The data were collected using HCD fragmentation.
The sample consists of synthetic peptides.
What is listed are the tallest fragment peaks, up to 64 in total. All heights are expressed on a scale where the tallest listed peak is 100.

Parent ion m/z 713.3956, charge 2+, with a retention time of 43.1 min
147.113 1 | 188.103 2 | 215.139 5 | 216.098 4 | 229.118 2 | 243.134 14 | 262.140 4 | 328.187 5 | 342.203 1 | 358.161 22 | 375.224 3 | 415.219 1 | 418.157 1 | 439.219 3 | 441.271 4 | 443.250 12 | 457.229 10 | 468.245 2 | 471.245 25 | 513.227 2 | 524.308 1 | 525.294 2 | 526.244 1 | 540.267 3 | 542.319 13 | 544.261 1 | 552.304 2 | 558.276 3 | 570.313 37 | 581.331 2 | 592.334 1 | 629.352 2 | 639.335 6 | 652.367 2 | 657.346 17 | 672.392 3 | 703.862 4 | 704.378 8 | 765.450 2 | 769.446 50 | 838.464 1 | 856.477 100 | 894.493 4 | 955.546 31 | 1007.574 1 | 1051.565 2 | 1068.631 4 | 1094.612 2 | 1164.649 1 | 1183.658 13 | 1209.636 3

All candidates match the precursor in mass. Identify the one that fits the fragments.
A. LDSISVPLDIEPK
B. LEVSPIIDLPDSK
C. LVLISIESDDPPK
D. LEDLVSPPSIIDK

D = LEDLVSPPSIIDK. Ion matches (b and y): 2 for A, 5 for B, 1 for C and 17 for D.

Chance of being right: 99%
Assignments:
y1 147.113
a2 215.139
internal-DL 229.118
b2 243.134
y2 262.140
y6-NH3++ 328.187
internal-IID 342.203
b3 358.161
y3 375.224
internal-DLVS 415.219
a4 443.250
internal-EDLV 457.229
b4 471.245
a5 542.319
b5-H2O 552.304
b5 570.313
y11++ 592.334
a6 629.352
b6-H2O 639.335
b6 657.346
y6 672.392
y7 769.446
y8-H2O 838.464
y8 856.477
y9 955.546
b10 1051.565
y10 1068.631
b11 1164.649
y11 1183.658